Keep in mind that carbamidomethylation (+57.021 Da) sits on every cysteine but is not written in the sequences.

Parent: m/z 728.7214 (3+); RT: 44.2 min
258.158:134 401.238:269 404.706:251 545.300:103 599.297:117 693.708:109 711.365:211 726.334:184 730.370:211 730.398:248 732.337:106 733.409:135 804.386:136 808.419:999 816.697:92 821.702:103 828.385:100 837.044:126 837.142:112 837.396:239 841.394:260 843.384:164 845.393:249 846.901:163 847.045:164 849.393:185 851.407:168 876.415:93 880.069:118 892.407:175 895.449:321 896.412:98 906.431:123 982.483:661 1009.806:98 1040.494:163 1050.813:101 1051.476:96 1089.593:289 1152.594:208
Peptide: LKDIYQATVGISSPGFTTSAK - 0.90
Calculated mass: 2183.1474 Da; Precursor error: -2.3 ppm; Intensity explained: 35%; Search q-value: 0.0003; Residues whose order the peaks leave open: L1-V9, G15-K21
What each peak is:
| m/z | ion |
|---|---|
| 545.300 | b10++ |
| 711.365 | y7+ |
| 808.419 | y8+ |
| 895.449 | y9+ |
| 982.483 | y10+ |
| 1089.593 | b10+ |
| 1152.594 | y12+ |

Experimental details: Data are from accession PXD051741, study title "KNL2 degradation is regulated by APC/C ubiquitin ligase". Biological source: Arabidopsis thaliana. Conditions of this sample: extract: IgG bead affinity purification, in-gel tryptic digest. The peptides come from proteins digested with trypsin. Recorded on maXis.